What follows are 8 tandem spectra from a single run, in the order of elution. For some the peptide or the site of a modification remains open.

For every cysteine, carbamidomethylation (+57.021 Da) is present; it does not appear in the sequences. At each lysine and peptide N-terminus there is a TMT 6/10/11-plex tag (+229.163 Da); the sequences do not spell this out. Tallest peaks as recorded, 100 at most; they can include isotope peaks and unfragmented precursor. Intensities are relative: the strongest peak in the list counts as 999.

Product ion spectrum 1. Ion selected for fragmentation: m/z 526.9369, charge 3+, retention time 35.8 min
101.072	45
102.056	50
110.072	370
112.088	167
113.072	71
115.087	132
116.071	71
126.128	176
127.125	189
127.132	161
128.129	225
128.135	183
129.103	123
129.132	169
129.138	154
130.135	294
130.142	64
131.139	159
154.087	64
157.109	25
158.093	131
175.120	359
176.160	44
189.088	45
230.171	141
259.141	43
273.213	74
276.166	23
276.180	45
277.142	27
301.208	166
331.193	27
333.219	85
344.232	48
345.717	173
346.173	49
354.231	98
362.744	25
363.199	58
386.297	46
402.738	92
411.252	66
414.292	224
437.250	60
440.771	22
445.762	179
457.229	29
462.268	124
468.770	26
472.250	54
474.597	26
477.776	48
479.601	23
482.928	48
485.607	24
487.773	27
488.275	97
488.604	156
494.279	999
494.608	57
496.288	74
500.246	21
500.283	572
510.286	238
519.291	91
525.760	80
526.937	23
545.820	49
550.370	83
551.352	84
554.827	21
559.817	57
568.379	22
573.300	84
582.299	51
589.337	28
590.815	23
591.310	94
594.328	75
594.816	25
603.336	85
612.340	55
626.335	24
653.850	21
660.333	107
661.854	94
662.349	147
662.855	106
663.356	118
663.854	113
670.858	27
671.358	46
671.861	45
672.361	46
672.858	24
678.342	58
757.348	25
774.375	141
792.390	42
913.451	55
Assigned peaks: 102.056 is Imm-E; 110.072 is Imm-H; 112.088 is Imm-R-NH3; 126.128 is reporter; 127.125 is reporter; 127.132 is reporter; 128.129 is reporter; 128.135 is reporter; 129.132 is reporter; 129.138 is reporter; 130.135 is reporter; 130.142 is reporter; 131.139 is reporter; 157.109 is y1-H2O; 158.093 is y1-NH3; 175.120 is y1; 189.088 is ST internal; 230.171 is intact tag; 259.141 is y2-NH3; 273.213 is a1; 276.166 is y2; 276.180 is b3^2; 301.208 is b1; 345.717 is b4-NH3^2; 346.173 is y3-NH3; 354.231 is b4^2; 363.199 is y3; 386.297 is a2; 402.738 is b5-NH3^2; 411.252 is b5^2; 414.292 is b2; 445.762 is b6-H3PO4^2; 462.268 is y4; 494.279 is parent-H3PO4^3; 510.286 is b7-H3PO4^2; 526.937 is parent^3; 551.352 is b3; 559.817 is b8-H3PO4^2; 573.300 is y5-H2O; 590.815 is y10-H3PO4^2; 591.310 is y5; 603.336 is b9-H3PO4^2; 660.333 is y6-H3PO4; 774.375 is y7-H3PO4
Shortlist: {"AIHRNS[Phospho]EVSTR": 0.99}
Modifications: phosphorylation on S6; Calculated monoisotopic mass: 1577.7878 Da; Mass error: +0.7 ppm; Intensity explained: 64%; Organism: Mus musculus; Neutral mass: 1577.789 Da

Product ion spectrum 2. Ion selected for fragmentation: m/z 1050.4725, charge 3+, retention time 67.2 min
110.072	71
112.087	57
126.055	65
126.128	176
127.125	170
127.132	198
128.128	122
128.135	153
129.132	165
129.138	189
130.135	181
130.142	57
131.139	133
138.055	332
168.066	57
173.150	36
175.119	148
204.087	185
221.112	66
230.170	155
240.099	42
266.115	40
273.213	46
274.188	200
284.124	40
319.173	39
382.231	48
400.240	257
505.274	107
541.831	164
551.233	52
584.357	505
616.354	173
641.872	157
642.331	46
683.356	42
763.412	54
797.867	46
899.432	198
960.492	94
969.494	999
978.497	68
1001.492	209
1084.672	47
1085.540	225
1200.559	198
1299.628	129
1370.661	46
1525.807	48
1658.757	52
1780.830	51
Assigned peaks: 110.072 is Imm-H; 112.087 is Imm-R-NH3; 126.128 is reporter; 127.125 is reporter; 127.132 is reporter; 128.128 is reporter; 128.135 is reporter; 129.132 is reporter; 129.138 is reporter; 130.135 is reporter; 130.142 is reporter; 131.139 is reporter; 175.119 is y1; 230.170 is intact tag; 284.124 is PAD internal; 319.173 is y3; 400.240 is b2-H3PO4; 505.274 is y5; 551.233 is b9-H2O^2; 642.331 is y6; 683.356 is b5-H3PO4; 797.867 is b16-H3PO4^2; 899.432 is y9; 1085.540 is y11; 1200.559 is y12; 1299.628 is y13; 1370.661 is y14; 1658.757 is y18
Shortlist: {"TS[Phospho]PADHGGSVGSESGGSAVDSVAGEHSVSGR": 0.65, "T[Phospho]SPADHGGSVGSESGGSAVDSVAGEHSVSGR": 0.20}
Same sequence; the site is what is uncertain.
Organism: Mus musculus; Neutral mass: 3148.396 Da

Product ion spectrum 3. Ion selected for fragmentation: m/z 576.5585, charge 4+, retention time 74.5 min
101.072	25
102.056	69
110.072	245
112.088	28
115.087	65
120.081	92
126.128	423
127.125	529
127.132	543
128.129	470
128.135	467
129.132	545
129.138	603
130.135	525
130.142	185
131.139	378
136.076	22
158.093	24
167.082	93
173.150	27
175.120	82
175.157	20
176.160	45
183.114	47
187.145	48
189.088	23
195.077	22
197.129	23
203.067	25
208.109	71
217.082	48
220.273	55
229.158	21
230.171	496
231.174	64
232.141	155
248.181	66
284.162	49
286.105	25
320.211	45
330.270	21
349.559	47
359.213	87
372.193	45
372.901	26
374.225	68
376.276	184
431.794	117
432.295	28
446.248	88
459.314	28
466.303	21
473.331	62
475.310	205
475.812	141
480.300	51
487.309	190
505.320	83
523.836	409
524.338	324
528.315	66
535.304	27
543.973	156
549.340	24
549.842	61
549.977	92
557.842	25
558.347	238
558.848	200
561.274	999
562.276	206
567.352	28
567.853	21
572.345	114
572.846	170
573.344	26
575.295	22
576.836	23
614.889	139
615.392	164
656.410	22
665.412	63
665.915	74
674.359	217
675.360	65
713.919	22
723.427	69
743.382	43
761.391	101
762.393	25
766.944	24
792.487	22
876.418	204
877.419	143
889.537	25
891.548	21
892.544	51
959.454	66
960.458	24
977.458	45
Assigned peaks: 102.056 is Imm-E; 126.128 is reporter; 127.125 is reporter; 127.132 is reporter; 128.129 is reporter; 128.135 is reporter; 129.132 is reporter; 129.138 is reporter; 130.135 is reporter; 130.142 is reporter; 131.139 is reporter; 189.088 is DT-CO internal; 203.067 is SD internal; 217.082 is DT internal; 230.171 is intact tag; 231.174 is intact tag iso1; 349.559 is y5^3; 359.213 is b1; 376.276 is y1; 431.794 is y3^2; 432.295 is y3^2 iso1; 446.248 is b2; 466.303 is y4-H2O^2; 475.310 is y4^2; 475.812 is y4^2 iso1; 487.309 is y2-H2O; 505.320 is y2; 523.836 is y5^2; 524.338 is y5^2 iso1; 558.347 is y6-H3PO4^2; 558.848 is y6-H3PO4^2 iso1; 561.274 is b3; 562.276 is b3 iso1; 614.889 is y7-H3PO4^2; 615.392 is y7-H3PO4^2 iso1; 665.412 is y8-H3PO4^2; 665.915 is y8-H3PO4^2 iso1; 674.359 is b4; 675.360 is b4 iso1; 743.382 is b5-H2O; 761.391 is b5; 762.393 is b5 iso1; 876.418 is b6; 877.419 is b6 iso1; 959.454 is b7-H2O; 960.458 is b7-H2O iso1; 977.458 is b7
Shortlist: {"ESDLSDTLS[Phospho]PSKEK": 0.99}
Modifications: phosphorylation on S9; Calculated monoisotopic mass: 2302.1914 Da; Mass error: +5.9 ppm; Intensity explained: 79%; Organism: Mus musculus; Neutral mass: 2302.205 Da

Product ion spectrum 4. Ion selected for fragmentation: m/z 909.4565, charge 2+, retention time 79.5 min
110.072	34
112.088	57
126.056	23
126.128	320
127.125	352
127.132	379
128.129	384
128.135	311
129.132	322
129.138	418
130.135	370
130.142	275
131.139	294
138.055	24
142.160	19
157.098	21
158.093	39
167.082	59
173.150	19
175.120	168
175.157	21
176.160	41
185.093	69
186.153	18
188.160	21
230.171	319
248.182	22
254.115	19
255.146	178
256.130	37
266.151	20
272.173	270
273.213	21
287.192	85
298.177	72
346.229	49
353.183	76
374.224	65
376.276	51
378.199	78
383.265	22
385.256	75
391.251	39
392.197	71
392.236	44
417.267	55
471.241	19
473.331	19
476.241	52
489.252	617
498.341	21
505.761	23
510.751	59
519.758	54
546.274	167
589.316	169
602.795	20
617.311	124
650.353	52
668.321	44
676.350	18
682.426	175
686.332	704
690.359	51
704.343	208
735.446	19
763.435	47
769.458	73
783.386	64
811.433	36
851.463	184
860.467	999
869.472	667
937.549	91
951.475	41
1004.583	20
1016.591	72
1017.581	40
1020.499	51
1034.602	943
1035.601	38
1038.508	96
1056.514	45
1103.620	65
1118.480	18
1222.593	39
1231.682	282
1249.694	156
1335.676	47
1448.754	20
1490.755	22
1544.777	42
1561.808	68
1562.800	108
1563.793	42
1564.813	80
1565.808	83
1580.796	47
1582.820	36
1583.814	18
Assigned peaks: 112.088 is Imm-R-NH3; 126.128 is reporter; 127.125 is reporter; 127.132 is reporter; 128.129 is reporter; 128.135 is reporter; 129.132 is reporter; 129.138 is reporter; 130.135 is reporter; 130.142 is reporter; 131.139 is reporter; 157.098 is SP-CO internal; 158.093 is y1-NH3; 167.082 is SP-H2O internal; 175.120 is y1; 185.093 is SP internal; 230.171 is intact tag; 255.146 is y2-NH3; 256.130 is PAS internal; 266.151 is PPA internal; 272.173 is y2; 287.192 is b1; 298.177 is PSI internal; 346.229 is a2; 353.183 is PPAS internal; 374.224 is b2; 385.256 is y3; 471.241 is b3-H2O; 489.252 is b3; 498.341 is y4; 546.274 is b4; 589.316 is a5; 617.311 is b5; 682.426 is y6; 686.332 is b6-H3PO4; 769.458 is y7; 783.386 is b7-H3PO4; 860.467 is parent-H3PO4^2; 937.549 is y9; 951.475 is b9-H3PO4; 1016.591 is y10-H2O; 1017.581 is y10-NH3; 1034.602 is y10; 1035.601 is y10 iso1; 1038.508 is b10-H3PO4; 1103.620 is y11-H3PO4; 1118.480 is b10-H2O; 1222.593 is b12-H3PO4; 1231.682 is y13-H3PO4; 1335.676 is b13-H3PO4; 1448.754 is b14-H3PO4
Shortlist: {"GSDGAS[Phospho]PPASPSIIPR": 0.99}
Modifications: phosphorylation on S6; Calculated monoisotopic mass: 1816.8923 Da; Mass error: +3.4 ppm; Intensity explained: 77%; Organism: Mus musculus; Neutral mass: 1816.898 Da

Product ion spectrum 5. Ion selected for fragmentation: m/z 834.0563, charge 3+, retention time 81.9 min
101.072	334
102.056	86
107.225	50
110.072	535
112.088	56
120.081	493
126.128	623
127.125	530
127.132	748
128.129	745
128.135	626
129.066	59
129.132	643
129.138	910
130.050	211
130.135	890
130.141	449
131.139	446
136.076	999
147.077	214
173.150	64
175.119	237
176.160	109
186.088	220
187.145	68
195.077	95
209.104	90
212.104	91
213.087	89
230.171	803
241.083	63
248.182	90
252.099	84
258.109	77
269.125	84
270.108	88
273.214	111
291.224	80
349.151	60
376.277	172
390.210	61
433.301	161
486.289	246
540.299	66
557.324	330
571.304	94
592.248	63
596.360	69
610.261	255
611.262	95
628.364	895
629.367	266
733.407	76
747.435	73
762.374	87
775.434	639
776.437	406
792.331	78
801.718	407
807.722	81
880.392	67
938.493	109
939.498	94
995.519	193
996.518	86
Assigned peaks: 101.072 is Imm-Q; 102.056 is Imm-E; 110.072 is Imm-H; 120.081 is Imm-F; 126.128 is reporter; 127.125 is reporter; 127.132 is reporter; 128.129 is reporter; 128.135 is reporter; 129.066 is y1-H2O; 129.132 is reporter; 129.138 is reporter; 130.135 is reporter; 130.141 is reporter; 131.139 is reporter; 136.076 is Imm-Y; 147.077 is y1; 186.088 is GQ internal; 209.104 is AH internal; 230.171 is intact tag; 258.109 is y2-H2O; 349.151 is YGQ internal; 486.289 is b2; 540.299 is b3-NH3; 557.324 is b3; 610.261 is y5-H3PO4; 611.262 is y5-H3PO4 iso1; 628.364 is b4; 629.367 is b4 iso1; 747.435 is a5; 775.434 is b5; 776.437 is b5 iso1; 880.392 is y8-H3PO4; 938.493 is b6; 939.498 is b6 iso1; 995.519 is b7; 996.518 is b7 iso1
Shortlist: {"QQAAFYGQTLGQAQAHS[Phospho]QEQ": 0.90}
Modifications: phosphorylation on S17; Calculated monoisotopic mass: 2499.1383 Da; Mass error: +3.5 ppm; Intensity explained: 83%; Organism: Mus musculus; Neutral mass: 2499.147 Da

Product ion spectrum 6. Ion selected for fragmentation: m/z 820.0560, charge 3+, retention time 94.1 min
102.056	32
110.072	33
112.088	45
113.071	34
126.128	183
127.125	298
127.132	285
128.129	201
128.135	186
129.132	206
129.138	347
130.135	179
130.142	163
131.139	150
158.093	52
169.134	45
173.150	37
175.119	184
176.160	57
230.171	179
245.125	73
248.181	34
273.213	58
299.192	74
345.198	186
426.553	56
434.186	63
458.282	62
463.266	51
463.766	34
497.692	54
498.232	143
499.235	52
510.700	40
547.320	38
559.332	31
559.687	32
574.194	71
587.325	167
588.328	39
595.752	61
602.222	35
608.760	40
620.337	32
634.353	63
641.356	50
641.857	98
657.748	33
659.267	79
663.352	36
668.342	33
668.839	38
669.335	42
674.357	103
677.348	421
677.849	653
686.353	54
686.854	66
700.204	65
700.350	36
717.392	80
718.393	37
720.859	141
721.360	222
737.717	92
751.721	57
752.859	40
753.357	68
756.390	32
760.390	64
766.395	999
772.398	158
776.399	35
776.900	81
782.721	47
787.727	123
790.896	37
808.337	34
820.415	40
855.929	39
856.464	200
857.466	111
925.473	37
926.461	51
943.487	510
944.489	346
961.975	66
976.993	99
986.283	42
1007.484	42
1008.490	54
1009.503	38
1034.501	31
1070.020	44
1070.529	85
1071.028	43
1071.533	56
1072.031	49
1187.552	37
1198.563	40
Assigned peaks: 102.056 is Imm-E; 112.088 is Imm-R-NH3; 126.128 is reporter; 127.125 is reporter; 127.132 is reporter; 128.129 is reporter; 128.135 is reporter; 129.132 is reporter; 129.138 is reporter; 130.135 is reporter; 130.142 is reporter; 131.139 is reporter; 158.093 is y1-NH3; 175.119 is y1; 230.171 is intact tag; 245.125 is y2-NH3; 345.198 is b1; 458.282 is b2; 498.232 is PRED internal; 499.235 is PRED internal iso1; 547.320 is y5; 559.332 is a3; 587.325 is b3; 588.328 is b3 iso1; 634.353 is y6; 674.357 is b4; 677.348 is b10-H3PO4^2; 677.849 is b10-H3PO4^2 iso1; 717.392 is y7-CH4SO; 718.393 is y7-CH4SO iso1; 720.859 is y13-CH4SO^2; 721.360 is y13-CH4SO^2 iso1; 752.859 is y13^2; 753.357 is y13^2 iso1; 856.464 is b6-H3PO4; 857.466 is b6-H3PO4 iso1; 943.487 is y9-CH4SO; 944.489 is y9-CH4SO iso1; 1007.484 is y9; 1008.490 is y18-H3PO4^2; 1187.552 is y11-CH4SO
Shortlist: {"DLESLS[Phospho]PREDPEM[Oxidation]STALSR": 0.99}
Modifications: phosphorylation on S6 and oxidation on M13; Calculated monoisotopic mass: 2457.1297 Da; Mass error: +6.7 ppm; Intensity explained: 62%; Organism: Mus musculus; Neutral mass: 2457.146 Da

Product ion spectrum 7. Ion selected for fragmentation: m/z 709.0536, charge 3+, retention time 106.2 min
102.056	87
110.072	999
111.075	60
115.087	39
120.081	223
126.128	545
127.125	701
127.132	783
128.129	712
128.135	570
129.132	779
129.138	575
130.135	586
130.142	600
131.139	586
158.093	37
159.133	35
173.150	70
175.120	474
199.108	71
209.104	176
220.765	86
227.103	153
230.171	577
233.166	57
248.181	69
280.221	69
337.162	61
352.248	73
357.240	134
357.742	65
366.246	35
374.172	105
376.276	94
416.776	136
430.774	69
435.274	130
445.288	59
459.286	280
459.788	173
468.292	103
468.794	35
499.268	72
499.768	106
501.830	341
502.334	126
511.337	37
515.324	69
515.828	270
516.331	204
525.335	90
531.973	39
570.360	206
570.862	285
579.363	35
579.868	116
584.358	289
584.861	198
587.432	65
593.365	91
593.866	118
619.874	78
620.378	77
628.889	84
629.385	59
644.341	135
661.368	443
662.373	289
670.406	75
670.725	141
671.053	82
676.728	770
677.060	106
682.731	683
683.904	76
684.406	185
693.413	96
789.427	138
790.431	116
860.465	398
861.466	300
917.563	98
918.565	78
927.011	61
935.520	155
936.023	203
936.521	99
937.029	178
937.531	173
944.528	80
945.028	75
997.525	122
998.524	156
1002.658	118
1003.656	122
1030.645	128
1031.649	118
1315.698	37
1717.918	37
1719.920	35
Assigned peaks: 102.056 is Imm-E; 110.072 is Imm-H; 111.075 is Imm-H iso1; 120.081 is Imm-F; 126.128 is reporter; 127.125 is reporter; 127.132 is reporter; 128.129 is reporter; 128.135 is reporter; 129.132 is reporter; 129.138 is reporter; 130.135 is reporter; 130.142 is reporter; 131.139 is reporter; 158.093 is y1-NH3; 175.120 is y1; 199.108 is PE-CO internal; 209.104 is HA internal; 227.103 is PE internal; 230.171 is intact tag; 337.162 is HAQ internal; 357.240 is b3-H3PO4^2; 357.742 is b3-H3PO4^2 iso1; 374.172 is PEF internal; 430.774 is b4-H3PO4^2; 435.274 is y3; 459.286 is b5-H3PO4^2; 459.788 is b5-H3PO4^2 iso1; 499.268 is y8^2; 515.828 is b6-H3PO4^2; 516.331 is b6-H3PO4^2 iso1; 584.358 is b7-H3PO4^2; 584.861 is b7-H3PO4^2 iso1; 587.432 is b1; 619.874 is b8-H3PO4^2; 620.378 is b8-H3PO4^2 iso1; 644.341 is y5-NH3; 661.368 is y5; 662.373 is y5 iso1; 683.904 is b9-H3PO4^2; 789.427 is y6; 790.431 is y6 iso1; 860.465 is y7; 861.466 is y7 iso1; 917.563 is b5-H3PO4; 918.565 is b5-H3PO4 iso1; 997.525 is y8; 998.524 is b5-NH3; 1030.645 is b6-H3PO4; 1031.649 is b6-H3PO4 iso1
Shortlist: {"KGS[Phospho]FGLHAQPEFLR": 0.99}
Modifications: phosphorylation on S3; Calculated monoisotopic mass: 2124.1287 Da; Mass error: +4.8 ppm; Intensity explained: 69%; Organism: Mus musculus; Neutral mass: 2124.139 Da

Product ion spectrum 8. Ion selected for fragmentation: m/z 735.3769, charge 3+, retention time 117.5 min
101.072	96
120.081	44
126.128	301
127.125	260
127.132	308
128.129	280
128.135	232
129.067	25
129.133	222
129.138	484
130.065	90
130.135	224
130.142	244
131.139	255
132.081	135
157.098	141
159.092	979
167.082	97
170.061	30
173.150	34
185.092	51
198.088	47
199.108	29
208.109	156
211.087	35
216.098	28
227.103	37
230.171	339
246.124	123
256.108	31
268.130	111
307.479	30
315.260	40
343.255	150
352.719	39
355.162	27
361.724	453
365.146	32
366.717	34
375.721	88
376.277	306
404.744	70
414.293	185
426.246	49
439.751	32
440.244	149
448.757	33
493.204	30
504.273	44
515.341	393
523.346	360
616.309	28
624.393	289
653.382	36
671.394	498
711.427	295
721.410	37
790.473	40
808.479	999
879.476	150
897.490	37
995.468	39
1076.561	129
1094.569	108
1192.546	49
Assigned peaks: 101.072 is Imm-Q; 120.081 is Imm-F; 126.128 is reporter; 127.125 is reporter; 127.132 is reporter; 128.129 is reporter; 128.135 is reporter; 129.133 is reporter; 129.138 is reporter; 130.135 is reporter; 130.142 is reporter; 131.139 is reporter; 157.098 is PS-CO internal; 159.092 is Imm-W; 167.082 is PS-H2O internal; 185.092 is PS internal; 198.088 is QS-H2O internal; 199.108 is PE-CO internal; 216.098 is QS internal; 227.103 is PE internal; 230.171 is intact tag; 315.260 is a1; 343.255 is b1; 355.162 is PEQ internal; 376.277 is y1; 404.744 is y5^2; 414.293 is b2; 515.341 is b3; 523.346 is y2; 624.393 is y3; 671.394 is b5-H3PO4; 711.427 is y4; 790.473 is y5-H2O; 808.479 is y5; 897.490 is b7-H3PO4; 995.468 is b7; 1192.546 is b9-H2O
Shortlist: {"LATSS[Phospho]PEQSWPSTFK": 0.85, "LATS[Phospho]SPEQSWPSTFK": 0.10}
Same sequence; the site is what is uncertain.
Modifications: phosphorylation on S5; Calculated monoisotopic mass: 2203.0968 Da; Mass error: +5.5 ppm; Intensity explained: 79%; Organism: Mus musculus; Neutral mass: 2203.109 Da

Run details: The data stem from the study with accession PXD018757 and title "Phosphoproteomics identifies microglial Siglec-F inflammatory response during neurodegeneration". Biological source: Mus musculus. Recorded for this sample: method: TMT labelled, phosphopeptide enrichment, LC-MS/MS. Digestion of the proteins employed trypsin. Fragmentation mode: HCD.